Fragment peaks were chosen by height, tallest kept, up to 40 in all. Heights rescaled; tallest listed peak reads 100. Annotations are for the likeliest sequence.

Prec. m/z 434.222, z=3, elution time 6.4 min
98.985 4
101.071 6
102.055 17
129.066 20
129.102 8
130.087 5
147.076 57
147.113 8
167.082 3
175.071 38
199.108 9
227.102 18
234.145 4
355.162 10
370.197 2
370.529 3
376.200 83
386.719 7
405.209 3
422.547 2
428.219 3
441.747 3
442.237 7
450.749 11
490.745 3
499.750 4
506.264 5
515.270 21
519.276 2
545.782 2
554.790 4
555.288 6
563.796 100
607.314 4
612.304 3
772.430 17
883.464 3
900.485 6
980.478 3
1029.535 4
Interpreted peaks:
147.113 → y1
234.145 → y2
519.276 → y5
772.430 → y7
386.719 → y7²⁺
900.485 → y8
450.749 → y8²⁺
1029.535 → y9
515.270 → y9²⁺
563.796 → y10²⁺
376.200 → y10³⁺
607.314 → y11²⁺
405.209 → y11³⁺
175.071 → b2
129.102 → y1-H2O
130.087 → y1-NH3
883.464 → y8-NH3
441.747 → y8-H2O²⁺
442.237 → y8-NH3²⁺
506.264 → y9-H2O²⁺
554.790 → y10-H2O²⁺
555.288 → y10-NH3²⁺
147.076 → a2
428.219 → precursor-H2O³⁺
199.108 → internal PE-CO
227.102 → internal PE
355.162 → internal PEQ
101.071 → immonium Q
102.055 → immonium E
Call: SSPEQPRPSTSK
P(correct): 99%
Elemental formula: C53H89N17O21
Calculated monoisotopic mass: 1299.6419 Da
Protein's organism: Homo sapiens
Observed mass: 1299.644 Da
Order not shown by the fragments: P6-R7, P8-T10

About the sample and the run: Species: Homo sapiens. Conditions of this sample: strain: U2OS; treatment: hydroxyurea; time: 24 h; extract: His10-SUMO-2 conjugate purification (denaturing). The peptides result from digestion with trypsin. Fragmentation: HCD.